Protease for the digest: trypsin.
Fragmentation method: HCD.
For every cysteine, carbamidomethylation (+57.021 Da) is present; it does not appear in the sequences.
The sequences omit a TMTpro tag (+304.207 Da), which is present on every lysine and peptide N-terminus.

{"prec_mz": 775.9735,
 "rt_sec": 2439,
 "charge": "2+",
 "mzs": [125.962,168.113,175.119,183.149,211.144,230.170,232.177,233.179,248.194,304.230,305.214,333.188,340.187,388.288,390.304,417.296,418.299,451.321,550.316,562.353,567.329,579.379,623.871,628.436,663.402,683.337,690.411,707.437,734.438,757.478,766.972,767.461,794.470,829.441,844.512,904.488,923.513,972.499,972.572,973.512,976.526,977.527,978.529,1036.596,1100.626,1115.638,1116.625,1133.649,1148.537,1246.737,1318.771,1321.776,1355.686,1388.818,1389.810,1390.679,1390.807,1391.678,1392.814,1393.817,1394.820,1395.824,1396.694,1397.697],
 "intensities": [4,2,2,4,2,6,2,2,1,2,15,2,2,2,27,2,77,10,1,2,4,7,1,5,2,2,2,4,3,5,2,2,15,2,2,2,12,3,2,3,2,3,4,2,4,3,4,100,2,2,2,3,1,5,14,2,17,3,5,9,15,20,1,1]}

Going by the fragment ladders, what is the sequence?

For precursor m/z 775.9735 and charge 2+: neutral mass 1549.932 Da.

y ladder, starting at 19.018 for water plus a proton, read from the C-terminus:
y1 451.321: +432.303 = K(+304.21)
y2 579.379: +128.058 = Q
y3 707.437: +128.058 = Q
y4 794.470: +87.033 = S
y5 923.513: +129.043 = E
y6 1036.596: +113.083 = L/I
y7 1133.649: +97.053 = P
Delta mass, final y ion to intact peptide (MH+): 417.29 = L/I with the terminal +304.21

We read the b series from the N-terminus, starting from a proton (1.007):
b1 418.299: +417.292 = L/I with the terminal +304.21
b3 628.436: +210.137 = a mass that would fit L/I + P
b4 757.478: +129.042 = E
b5 844.512: +87.034 = S
b6 972.572: +128.060 = Q
b7 1100.626: +128.054 = Q
Subtract the last b ion from the whole peptide (MH+, less water): 432.30 = K(+304.21)

We match the spectrum to IPIESQQK, calculated mass 1549.932 Da. These steps cannot tell L from I.

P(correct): 0.99
Peak assignments:
183.149 internal PI-CO
211.144 internal PI
305.214 intact tag
340.187 internal PIE
390.304 a(1)
418.299 b(1)
451.321 y(1)
562.353 y(2)-NH3
567.329 y(7)²⁺
579.379 y(2)
628.436 b(3)
683.337 internal PIESQQ
690.411 y(3)-NH3
707.437 y(3)
757.478 b(4)
766.972 parent-H2O²⁺
767.461 parent-NH3²⁺
794.470 y(4)
844.512 b(5)
923.513 y(5)
972.572 b(6)
1036.596 y(6)
1100.626 b(7)
1115.638 y(7)-H2O
1116.625 y(7)-NH3
1133.649 y(7)